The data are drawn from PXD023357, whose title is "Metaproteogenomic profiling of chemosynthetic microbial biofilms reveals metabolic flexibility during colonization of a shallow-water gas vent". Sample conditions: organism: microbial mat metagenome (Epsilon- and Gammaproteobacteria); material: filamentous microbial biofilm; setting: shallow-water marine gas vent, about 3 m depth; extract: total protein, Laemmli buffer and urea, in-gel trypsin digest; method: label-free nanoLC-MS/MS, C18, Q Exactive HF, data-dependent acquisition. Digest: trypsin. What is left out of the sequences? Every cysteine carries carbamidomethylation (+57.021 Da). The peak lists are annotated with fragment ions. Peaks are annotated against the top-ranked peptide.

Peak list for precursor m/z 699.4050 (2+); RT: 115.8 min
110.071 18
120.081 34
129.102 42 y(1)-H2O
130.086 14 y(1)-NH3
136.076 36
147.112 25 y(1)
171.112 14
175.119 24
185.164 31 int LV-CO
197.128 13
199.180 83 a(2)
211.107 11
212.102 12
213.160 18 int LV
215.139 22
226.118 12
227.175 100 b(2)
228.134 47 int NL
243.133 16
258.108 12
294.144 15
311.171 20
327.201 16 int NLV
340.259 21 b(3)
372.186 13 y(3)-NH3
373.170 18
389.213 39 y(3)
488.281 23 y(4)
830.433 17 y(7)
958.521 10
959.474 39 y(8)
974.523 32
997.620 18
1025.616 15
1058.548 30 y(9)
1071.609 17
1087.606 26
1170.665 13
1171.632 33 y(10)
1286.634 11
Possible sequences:
#1 ILLVEDNLVNQK (confident)
PTMs: none
Theoretical neutral mass: 1396.7926 Da
Share of listed intensity explained: 59%
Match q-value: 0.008
Observed mass: 1396.795 Da
Order not fixed by the main ion series: D6-L8, N10-Q11